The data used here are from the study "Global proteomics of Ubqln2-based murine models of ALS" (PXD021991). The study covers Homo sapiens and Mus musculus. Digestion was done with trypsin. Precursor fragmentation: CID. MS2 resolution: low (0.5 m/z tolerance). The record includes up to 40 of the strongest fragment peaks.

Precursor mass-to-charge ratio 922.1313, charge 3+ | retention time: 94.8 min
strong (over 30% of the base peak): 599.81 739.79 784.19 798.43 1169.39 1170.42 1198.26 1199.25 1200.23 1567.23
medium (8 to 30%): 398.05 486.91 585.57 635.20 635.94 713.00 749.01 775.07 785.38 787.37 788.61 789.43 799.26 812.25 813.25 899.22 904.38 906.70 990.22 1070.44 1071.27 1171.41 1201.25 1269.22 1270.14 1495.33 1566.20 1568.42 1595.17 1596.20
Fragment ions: 486.91 y8²⁺ | 599.81 y10²⁺ | 635.20 y11²⁺ | 713.00 b12²⁺ | 775.07 b14-H2O²⁺ | 784.19 b14²⁺ | 787.37 b5 | 789.43 y15-H2O²⁺ | 798.43 y15²⁺ | 812.25 y7 | 1070.44 b8 | 1169.39 b9 | 1170.42 b9 iso1 | 1198.26 y10 | 1199.25 y10 iso1 | 1269.22 y11
Match: (+229.16)-TQSQLPADVPGTAAPEC(+57.02)PVTENPR
Estimated probability: 90%
Elemental formula: C114[13C]4H191N32[15N]O41S
Theoretical neutral mass: 2763.3700 Da
Mass error: +0.7 ppm
Share of listed intensity explained: 58%
Backbone bonds with an ion: 8 of 23
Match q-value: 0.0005
Species: Mus musculus
Precursor neutral mass: 2763.372 Da